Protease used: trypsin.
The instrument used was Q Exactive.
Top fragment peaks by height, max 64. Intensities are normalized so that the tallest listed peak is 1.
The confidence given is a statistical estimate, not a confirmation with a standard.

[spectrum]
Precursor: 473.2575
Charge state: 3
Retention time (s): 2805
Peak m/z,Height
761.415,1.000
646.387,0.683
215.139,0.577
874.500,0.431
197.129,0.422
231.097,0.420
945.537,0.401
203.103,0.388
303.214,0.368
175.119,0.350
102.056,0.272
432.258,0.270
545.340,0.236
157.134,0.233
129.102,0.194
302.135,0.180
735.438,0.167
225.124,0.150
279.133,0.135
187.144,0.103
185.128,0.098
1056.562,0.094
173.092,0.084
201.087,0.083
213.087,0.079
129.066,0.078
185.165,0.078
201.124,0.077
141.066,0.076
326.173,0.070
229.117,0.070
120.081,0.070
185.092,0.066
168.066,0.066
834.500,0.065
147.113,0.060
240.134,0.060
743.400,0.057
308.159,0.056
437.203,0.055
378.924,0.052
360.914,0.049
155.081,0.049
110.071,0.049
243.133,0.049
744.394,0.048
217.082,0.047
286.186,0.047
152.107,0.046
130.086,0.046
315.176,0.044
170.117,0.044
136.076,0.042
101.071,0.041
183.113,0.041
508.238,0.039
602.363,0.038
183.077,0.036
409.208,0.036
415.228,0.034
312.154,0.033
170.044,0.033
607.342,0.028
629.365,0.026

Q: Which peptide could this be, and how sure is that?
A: ELTEALDTLEKR (confident, 99%)

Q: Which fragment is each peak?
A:
  175.119 y1 +R
  303.214 y2 +K
  432.258 y3 +E
  545.340 y4 +L
  646.387 y5 +T
  761.415 y6 +D
  874.500 y7 +L
  945.537 y8 +A
  243.133 b2 +EL
  286.186 y2-NH3
  415.228 y3-NH3
  629.365 y5-NH3
  743.400 y6-H2O
  744.394 y6-NH3
  1056.562 y9-H2O
  225.124 b2-H2O
  326.173 b3-H2O
  102.056 a1
  215.139 a2
  157.134 internal-AL-CO
  173.092 internal-EA-CO
  183.077 internal-EA-H2O
  185.128 internal-AL
  201.087 internal-EA
  201.124 internal-LD-CO
  203.103 internal-TE-CO
  213.087 internal-TE-H2O
  217.082 internal-DT
  229.117 internal-LD
  231.097 internal-TE
  302.135 internal-TEA

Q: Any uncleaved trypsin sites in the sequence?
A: Uncut after K11; total 1.